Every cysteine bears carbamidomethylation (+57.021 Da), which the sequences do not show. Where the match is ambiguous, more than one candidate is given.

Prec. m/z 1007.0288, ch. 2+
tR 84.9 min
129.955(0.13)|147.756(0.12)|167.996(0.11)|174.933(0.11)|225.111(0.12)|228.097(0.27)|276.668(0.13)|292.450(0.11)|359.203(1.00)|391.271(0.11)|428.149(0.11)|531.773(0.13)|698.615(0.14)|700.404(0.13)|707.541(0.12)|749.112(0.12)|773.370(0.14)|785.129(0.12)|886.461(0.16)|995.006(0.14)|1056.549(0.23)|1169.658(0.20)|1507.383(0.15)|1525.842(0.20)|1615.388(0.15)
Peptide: GSTLEAGDILGILALDDPSR
Assignment confidence: fairly high
Modified residues: none; Precursor mass error: +0.2 ppm; Share of listed intensity explained: 49%; Backbone bonds with an ion: 6 of 19; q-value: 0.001; Observed mass: 2012.043 Da; Cleavage: one end was not made by the enzyme
Labelled peaks: 359.203: y3 | 228.097: b3-H2O | 1056.549: y10 | 1169.658: y11 | 1525.842: y15 | 886.461: y8 | 773.370: y7

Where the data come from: Taxon: Aspergillus fumigatus CEA10. Conditions of this sample: strain: CEA10; extract: SDS buffer extract. Enzymatic digestion was performed using trypsin. Instrument for these spectra: Q Exactive HF.